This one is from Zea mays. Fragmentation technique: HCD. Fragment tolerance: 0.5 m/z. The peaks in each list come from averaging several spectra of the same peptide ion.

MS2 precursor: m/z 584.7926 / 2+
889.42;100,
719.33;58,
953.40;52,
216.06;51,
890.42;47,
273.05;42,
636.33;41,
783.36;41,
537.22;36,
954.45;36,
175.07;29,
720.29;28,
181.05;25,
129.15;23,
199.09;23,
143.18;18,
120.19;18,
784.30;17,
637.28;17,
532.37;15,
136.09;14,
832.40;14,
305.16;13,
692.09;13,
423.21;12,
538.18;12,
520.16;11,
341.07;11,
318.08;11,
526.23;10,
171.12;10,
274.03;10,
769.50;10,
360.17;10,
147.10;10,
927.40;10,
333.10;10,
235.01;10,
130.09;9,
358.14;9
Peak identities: y(1) = 175.07 | y(3) = 423.21 | y(4) = 537.22 | y(5) = 636.33 | y(6) = 783.36 | y(8) = 953.40 | b(2) = 216.06 | b(3) = 273.05 | y(2)-NH3 = 305.16 | y(4)-NH3 = 520.16 | y(9)-H2O 2+ = 532.37 | b(2)-NH3 = 199.09 | a(4) = 358.14 | imm(F) = 120.19 | y(4) iso1 = 538.18 | y(5) iso1 = 637.28 | y(6) iso1 = 784.30 | y(8) iso1 = 954.45
Putative IDs:
  SQGIM[Oxidation]VNTFR, firm
Modifications: oxidation on M5
Matched intensity: 51%
Bonds covered: 7 of 9